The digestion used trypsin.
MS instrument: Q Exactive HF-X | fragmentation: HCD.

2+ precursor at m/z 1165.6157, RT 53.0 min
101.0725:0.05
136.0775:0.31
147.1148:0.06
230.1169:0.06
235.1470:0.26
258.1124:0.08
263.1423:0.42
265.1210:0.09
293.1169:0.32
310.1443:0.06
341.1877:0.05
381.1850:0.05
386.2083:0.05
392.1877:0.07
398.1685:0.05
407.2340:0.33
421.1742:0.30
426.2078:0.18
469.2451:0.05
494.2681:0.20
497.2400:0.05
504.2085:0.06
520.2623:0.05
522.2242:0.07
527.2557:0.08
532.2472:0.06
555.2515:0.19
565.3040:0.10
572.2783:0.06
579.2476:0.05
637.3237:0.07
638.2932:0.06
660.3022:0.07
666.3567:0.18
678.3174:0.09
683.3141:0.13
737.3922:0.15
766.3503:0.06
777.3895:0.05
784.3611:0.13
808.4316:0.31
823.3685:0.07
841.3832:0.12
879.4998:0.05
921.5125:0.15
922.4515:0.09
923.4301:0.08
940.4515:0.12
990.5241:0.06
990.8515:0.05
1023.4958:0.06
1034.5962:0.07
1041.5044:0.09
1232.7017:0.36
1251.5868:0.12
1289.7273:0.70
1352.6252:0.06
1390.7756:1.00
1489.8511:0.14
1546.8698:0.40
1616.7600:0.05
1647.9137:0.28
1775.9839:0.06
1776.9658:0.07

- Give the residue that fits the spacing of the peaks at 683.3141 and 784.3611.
  Gap 101.0470: threonine (T), residue mass 101.0477.

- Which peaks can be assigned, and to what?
  147.1148: y1
407.2340: y3
494.2681: y4
565.3040: y5
666.3567: y6
737.3922: y7
808.4316: y8
921.5125: y9
1034.5962: y10
1232.7017: y12
1289.7273: y13
1390.7756: y14
1489.8511: y15
1546.8698: y16
1647.9137: y17
1775.9839: y18
263.1423: b2
426.2078: b3
555.2515: b4
683.3141: b5
784.3611: b6
841.3832: b7
940.4515: b8
1041.5044: b9
766.3503: b6-H2O
823.3685: b7-H2O
922.4515: b8-H2O
923.4301: b8-NH3
1023.4958: b9-H2O
235.1470: a2
527.2557: a4
230.1169: internal QT
258.1124: internal EQ
265.1210: internal YE-CO
293.1169: internal YE
386.2083: internal QTGV
392.1877: internal VYE
421.1742: internal YEQ
522.2242: internal YEQT
101.0725: Q immonium
136.0775: Y immonium

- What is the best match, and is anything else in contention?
  YVYEQTGVTGPTLIAATASPYK (prob. 0.99)

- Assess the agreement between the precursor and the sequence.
  The calculated value is m/z 1165.5994, and the resulting error is +14.0 ppm.